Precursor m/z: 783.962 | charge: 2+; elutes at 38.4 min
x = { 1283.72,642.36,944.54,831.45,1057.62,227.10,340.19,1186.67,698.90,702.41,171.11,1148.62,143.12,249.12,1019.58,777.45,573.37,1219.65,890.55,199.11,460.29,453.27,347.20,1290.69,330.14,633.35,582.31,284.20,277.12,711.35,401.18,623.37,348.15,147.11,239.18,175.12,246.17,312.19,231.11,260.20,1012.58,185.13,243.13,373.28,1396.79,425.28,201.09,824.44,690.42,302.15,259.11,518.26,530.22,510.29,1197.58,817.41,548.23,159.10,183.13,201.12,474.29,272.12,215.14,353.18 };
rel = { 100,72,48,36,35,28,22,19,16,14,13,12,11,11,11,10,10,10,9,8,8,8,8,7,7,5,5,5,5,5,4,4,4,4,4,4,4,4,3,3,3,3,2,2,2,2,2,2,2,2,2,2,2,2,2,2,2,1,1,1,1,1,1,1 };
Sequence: GILPEILEELLTAR [secure]
Monoisotopic mass: 1565.9029 Da; Share of listed intensity explained: 77%
Peak identities: 143.12 is a2+; 171.11 is b2+; 175.12 is y1+; 199.11 is int PE-CO; 215.14 is int LT; 227.10 is int PE; 243.13 is int EI; 284.20 is b3+; 340.19 is int LPE; 347.20 is y3+; 453.27 is int ILPE; 460.29 is y4+; 510.29 is b5+; 573.37 is y5+; 582.31 is int PEILE; 623.37 is b6+; 633.35 is y11-H2O++; 642.36 is y11++; 698.90 is y12++; 702.41 is y6+; 711.35 is int PEILEE; 831.45 is y7+; 944.54 is y8+; 1057.62 is y9+; 1186.67 is y10+; 1283.72 is y11+; 1396.79 is y12+
Further peaks fit a co-eluting peptide: EFAAEEISSMVLIK [z=2] - 147.11 is y1+; 260.20 is y2+; 277.12 is b2+; 348.15 is b3+; 373.28 is y3+; 548.23 is b5+; 690.42 is y6+; 777.45 is y7+; 1019.58 is y9+; 1148.62 is y10+; 1219.65 is y11+; 1290.69 is y12+

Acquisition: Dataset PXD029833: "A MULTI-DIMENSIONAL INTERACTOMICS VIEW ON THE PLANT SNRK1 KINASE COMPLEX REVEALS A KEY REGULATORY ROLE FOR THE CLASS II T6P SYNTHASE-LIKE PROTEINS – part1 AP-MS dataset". The sample is from Arabidopsis thaliana. Protease used: trypsin.